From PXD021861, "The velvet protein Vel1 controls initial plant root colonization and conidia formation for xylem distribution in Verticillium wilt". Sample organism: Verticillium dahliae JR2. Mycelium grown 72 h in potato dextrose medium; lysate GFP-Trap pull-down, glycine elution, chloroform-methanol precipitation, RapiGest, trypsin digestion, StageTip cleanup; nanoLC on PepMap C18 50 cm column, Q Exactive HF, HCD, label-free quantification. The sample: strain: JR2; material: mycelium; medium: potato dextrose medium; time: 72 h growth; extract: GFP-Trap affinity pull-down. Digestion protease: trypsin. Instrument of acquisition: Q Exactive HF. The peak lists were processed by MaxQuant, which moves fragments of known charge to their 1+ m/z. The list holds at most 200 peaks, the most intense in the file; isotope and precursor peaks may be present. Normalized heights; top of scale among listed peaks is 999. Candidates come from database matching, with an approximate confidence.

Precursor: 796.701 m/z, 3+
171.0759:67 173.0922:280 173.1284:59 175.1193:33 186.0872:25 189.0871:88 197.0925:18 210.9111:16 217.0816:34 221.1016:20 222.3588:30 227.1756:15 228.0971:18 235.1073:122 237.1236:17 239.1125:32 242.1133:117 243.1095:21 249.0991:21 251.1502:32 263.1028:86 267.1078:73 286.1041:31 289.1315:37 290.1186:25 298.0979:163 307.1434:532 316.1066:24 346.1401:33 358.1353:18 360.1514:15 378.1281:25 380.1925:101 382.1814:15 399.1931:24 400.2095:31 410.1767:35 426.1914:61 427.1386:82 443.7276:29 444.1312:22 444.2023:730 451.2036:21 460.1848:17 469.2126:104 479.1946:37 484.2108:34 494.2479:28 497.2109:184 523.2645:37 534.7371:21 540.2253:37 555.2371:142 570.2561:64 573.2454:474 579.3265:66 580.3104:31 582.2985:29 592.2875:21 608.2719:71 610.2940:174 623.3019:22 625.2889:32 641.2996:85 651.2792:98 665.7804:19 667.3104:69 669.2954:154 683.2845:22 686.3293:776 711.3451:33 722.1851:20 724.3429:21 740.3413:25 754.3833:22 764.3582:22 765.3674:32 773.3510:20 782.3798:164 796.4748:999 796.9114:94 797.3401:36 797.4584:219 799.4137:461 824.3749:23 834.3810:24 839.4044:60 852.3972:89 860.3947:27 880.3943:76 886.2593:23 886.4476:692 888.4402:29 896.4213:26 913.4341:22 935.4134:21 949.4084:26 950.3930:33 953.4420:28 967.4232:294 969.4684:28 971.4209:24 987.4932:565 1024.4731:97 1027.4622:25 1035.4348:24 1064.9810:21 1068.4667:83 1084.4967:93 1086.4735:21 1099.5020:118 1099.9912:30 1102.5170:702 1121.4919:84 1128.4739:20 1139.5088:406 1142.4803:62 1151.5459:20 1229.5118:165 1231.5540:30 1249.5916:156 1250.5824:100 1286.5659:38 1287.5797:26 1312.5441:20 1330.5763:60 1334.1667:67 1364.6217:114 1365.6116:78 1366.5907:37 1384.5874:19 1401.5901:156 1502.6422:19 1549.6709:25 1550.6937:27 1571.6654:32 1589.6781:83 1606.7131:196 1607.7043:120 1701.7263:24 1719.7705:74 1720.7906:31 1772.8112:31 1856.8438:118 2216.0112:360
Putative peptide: ATSGNTHLGGQDFDTSLLEHC(cam)K
Probability correct: 99%
Modified residues: carbamidomethylation on C21
Formula: C99H154N30O37S
Calculated monoisotopic mass: 2387.0812 Da
Intensity explained: 68%
Bonds covered: 18 of 21
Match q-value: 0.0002
Measured neutral mass: 2387.081 Da
Order not shown by the fragments: A1-T2, G4-T6
Peaks accounted for:
internal-TS-H2O	171.0759
b2	173.0922
internal-GQ	186.0872
internal-TS	189.0871
internal-DT	217.0816
internal-TH-H2O	221.1016
internal-LL	227.1756
internal-DF-CO	235.1073
internal-TH	239.1125
b3-H2O	242.1133
internal-GGQ	243.1095
internal-EH-H2O	249.0991
internal-HL	251.1502
internal-DF	263.1028
internal-EH	267.1078
y2-H2O	289.1315
y2-NH3	290.1186
internal-HC(cam)	298.0979
y2	307.1434
internal-GGQD	358.1353
internal-TSGN	360.1514
internal-DFD	378.1281
internal-LEH	380.1925
y6²⁺	400.2095
internal-GNTH	410.1767
y3-H2O	426.1914
internal-EHC(cam)	427.1386
y7²⁺	443.7276
y3	444.2023
y8²⁺	494.2479
internal-LEHC(cam)	540.2253
y4-H2O	555.2371
b12²⁺	570.2561
y4	573.2454
y10²⁺	625.2889
a7	641.2996
b7-H2O	651.2792
b7	669.2954
y5	686.3293
a8	754.3833
b8-H2O	764.3582
b8	782.3798
y6	799.4137
b9	839.4044
y15²⁺	860.3947
y7	886.4476
b10	896.4213
y8-H2O	969.4684
y8	987.4932
b11	1024.4731
y18-H2O²⁺	1027.4622
y19²⁺	1064.9810
y9-H2O	1084.4967
y20-H2O²⁺	1099.5020
y9	1102.5170
b21²⁺	1121.4919
b12	1139.5088
y10	1249.5916
b13	1286.5659
b13 iso1	1287.5797
y11	1364.6217
b14-NH3	1384.5874
b14	1401.5901
b15	1502.6422
b16-H2O	1571.6654
b16	1589.6781
y14	1606.7131
y14 iso1	1607.7043
y16	1856.8438
y20	2216.0112